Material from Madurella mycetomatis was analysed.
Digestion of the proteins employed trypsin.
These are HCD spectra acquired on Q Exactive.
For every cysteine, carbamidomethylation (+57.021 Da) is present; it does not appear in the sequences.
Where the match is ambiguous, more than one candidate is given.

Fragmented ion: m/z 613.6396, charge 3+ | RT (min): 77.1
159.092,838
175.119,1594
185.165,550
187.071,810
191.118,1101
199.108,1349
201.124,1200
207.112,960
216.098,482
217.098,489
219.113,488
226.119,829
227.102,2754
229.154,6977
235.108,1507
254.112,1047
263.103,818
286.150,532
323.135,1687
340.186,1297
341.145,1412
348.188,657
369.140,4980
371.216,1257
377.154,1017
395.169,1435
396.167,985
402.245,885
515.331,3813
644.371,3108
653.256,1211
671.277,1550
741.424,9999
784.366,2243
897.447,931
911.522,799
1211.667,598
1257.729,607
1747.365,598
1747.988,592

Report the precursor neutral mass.
M = (m/z − 1.00728) × 3 = 1837.897 Da.

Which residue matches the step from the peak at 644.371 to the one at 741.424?
Gap of 97.053 observed, consistent with residue mass 97.053 for proline (P).

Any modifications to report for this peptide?
None.

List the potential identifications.
FDNTWTYGLPELVQR
Assignment confidence: 0.99

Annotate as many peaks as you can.
  175.119 y1+
  402.245 y3+
  515.331 y4+
  644.371 y5+
  741.424 y6+
  371.216 y6++
  911.522 y8+
  263.103 b2+
  286.150 y2-NH3+
  235.108 a2+
  340.186 int(LPE)
  159.092 imm. W

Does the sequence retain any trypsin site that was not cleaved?
It has none.

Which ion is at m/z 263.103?
The peak at m/z 263.103 is assigned to b2+, which represents the first 2 residues (FD), charge 1+.

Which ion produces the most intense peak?
Ion: y6+. m/z: 741.424. Corresponds to the last 6 residues (PELVQR), charge 1+.

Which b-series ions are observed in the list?
b2.